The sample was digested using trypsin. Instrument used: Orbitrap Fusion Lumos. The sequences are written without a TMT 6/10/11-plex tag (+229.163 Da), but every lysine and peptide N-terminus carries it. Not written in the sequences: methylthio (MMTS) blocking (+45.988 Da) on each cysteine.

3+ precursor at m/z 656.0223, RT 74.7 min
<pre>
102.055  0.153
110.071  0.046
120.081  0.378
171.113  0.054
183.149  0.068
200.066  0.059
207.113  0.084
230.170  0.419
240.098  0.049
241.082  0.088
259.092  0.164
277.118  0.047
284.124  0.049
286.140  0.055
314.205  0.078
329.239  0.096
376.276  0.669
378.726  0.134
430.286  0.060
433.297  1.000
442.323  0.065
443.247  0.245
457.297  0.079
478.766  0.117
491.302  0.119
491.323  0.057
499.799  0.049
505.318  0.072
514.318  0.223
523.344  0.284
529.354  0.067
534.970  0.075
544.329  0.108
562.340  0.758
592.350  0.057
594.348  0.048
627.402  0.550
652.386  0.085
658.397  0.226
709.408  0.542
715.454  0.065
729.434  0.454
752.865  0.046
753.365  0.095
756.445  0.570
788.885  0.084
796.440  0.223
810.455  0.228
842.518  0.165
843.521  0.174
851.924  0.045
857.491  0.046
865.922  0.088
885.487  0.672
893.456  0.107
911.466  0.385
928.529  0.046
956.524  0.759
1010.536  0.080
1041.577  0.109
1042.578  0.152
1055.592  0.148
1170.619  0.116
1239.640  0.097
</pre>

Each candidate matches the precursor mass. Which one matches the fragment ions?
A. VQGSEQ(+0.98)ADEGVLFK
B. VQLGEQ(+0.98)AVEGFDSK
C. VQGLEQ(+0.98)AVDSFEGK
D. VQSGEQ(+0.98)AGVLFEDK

VQGLEQ(+0.98)AVDSFEGK, labeled C.

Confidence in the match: 0.99
Annotated peaks:
102.055 imm(E)
120.081 imm(F)
171.113 internal-GL
230.170 whole tag
241.082 internal-EQ(+0.98)-H2O
259.092 internal-EQ(+0.98)
277.118 internal-FE
286.140 internal-AVD
329.239 b1
376.276 y1
433.297 y2
457.297 b2
514.318 b3
544.329 y3-H2O
562.340 y3
627.402 b4
709.408 y4
756.445 b5
796.440 y5
857.491 a6
885.487 b6
893.456 y6-H2O
911.466 y6
928.529 a7
956.524 b7
1010.536 y7
1055.592 b8
1170.619 b9
1239.640 b10-H2O